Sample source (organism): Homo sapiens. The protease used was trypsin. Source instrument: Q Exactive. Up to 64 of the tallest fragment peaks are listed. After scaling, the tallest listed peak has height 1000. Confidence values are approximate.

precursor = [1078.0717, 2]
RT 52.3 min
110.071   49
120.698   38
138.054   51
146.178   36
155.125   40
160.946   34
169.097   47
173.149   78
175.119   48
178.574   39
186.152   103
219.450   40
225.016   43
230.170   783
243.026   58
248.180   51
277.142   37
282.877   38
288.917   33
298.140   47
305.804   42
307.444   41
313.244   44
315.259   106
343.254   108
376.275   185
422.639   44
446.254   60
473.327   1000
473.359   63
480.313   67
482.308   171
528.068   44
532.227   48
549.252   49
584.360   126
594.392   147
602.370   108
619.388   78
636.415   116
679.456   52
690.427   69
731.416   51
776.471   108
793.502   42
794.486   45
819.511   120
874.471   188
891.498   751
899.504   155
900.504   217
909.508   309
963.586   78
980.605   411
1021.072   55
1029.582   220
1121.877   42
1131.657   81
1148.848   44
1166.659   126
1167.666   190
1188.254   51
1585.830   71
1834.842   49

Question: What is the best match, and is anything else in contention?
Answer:
* (+229.16)-IHRAS(+79.97)DPGLPAEEPK(+229.16) - 99%

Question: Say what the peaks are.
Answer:
| m/z | ion |
|---|---|
| 110.071 | H immonium |
| 169.097 | int(PA) |
| 230.170 | tag ion |
| 298.140 | int(PAE) |
| 315.259 | a1 |
| 343.254 | b1 |
| 376.275 | y1 |
| 473.327 | y2 |
| 480.313 | b2 |
| 584.360 | y3-H2O |
| 602.370 | y3 |
| 619.388 | b3-NH3 |
| 636.415 | b3 |
| 690.427 | b4-NH3 |
| 731.416 | y4 |
| 776.471 | b5-H3PO4 |
| 891.498 | b6-H3PO4 |
| 899.504 | y6 |
| 1166.659 | y9 |

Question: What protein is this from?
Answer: Multifunctional protein CAD (CAD, P27708), residues 1855 to 1869.

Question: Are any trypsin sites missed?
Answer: 1 skipped, after R3.

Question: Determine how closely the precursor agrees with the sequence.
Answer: The theoretical m/z is 1078.0693, which gives an error of +2.2 ppm.